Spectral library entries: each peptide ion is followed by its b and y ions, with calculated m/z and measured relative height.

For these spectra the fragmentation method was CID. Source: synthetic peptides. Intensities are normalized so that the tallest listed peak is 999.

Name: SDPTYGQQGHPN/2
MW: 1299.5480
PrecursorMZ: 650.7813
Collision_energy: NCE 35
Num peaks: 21
203.07 2 b2
230.11 21 y2
367.17 9 y3
401.17 19 b4
424.19 36 y4
536.23 22 b10^2
549.75 999 y10^2
552.25 24 y5
564.23 56 b5
607.27 14 y11^2
621.25 22 b6
680.31 4 y6
737.33 152 y7
749.31 21 b7
877.37 24 b8
900.40 58 y8
934.39 2 b9
1001.44 12 y9
1071.45 18 b10
1098.50 21 y10
1168.50 4 b11

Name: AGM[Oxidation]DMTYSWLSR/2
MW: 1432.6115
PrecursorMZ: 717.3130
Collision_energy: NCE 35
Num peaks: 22
262.15 199 y2
276.10 50 b3
375.24 390 y3
391.13 132 b4
522.17 258 b5
522.25 258 y8^2
561.31 453 y4
623.22 231 b6
648.35 748 y5
653.28 316 y10^2
681.79 87 y11^2
786.28 238 b7
811.41 758 y6
873.31 134 b8
912.46 999 y7
1043.50 236 y8
1059.39 137 b9
1158.52 324 y9
1172.48 227 b10
1259.51 75 b11
1305.56 11 y10
1362.58 2 y11

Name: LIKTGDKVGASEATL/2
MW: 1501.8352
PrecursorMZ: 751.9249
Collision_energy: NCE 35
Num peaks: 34
227.18 21 b2
233.15 26 y2
304.19 14 y3
355.27 31 b3
428.27 21 b8^2
433.23 8 y4
438.25 36 y9^2
456.32 103 b4
492.30 17 b10^2
513.34 27 b5
520.26 36 y5
524.27 19 y11^2
591.30 55 y6
600.34 148 b12^2
628.37 209 b6
635.85 259 b13^2
638.84 999 y13^2
648.32 166 y7
686.38 561 b14^2
695.38 206 y14^2
756.46 18 b7
855.53 225 b8
875.48 201 y9
912.55 59 b9
983.59 120 b10
990.51 60 y10
1047.53 304 y11
1070.62 37 b11
1148.58 521 y12
1199.66 69 b12
1270.70 77 b13
1276.67 103 y13
1371.75 3 b14
1389.76 1 y14

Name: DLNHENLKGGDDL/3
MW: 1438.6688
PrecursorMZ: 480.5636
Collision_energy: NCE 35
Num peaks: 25
229.12 156 b2
247.13 70 y2
305.14 15 b5^2
343.16 24 b3
359.19 20 y7^2
362.16 54 y3
362.16 54 b6^2
416.21 33 y8^2
418.70 155 b7^2
419.18 94 y4
482.75 5 b8^2
539.77 42 b10^2
549.26 20 y10^2
597.28 999 b11^2
604.29 180 y6
606.29 601 y11^2
609.26 22 b5
662.83 28 y12^2
717.38 64 y7
723.31 52 b6
831.42 11 y8
836.39 79 b7
960.46 1 y9
964.48 6 b8
1211.57 1 y11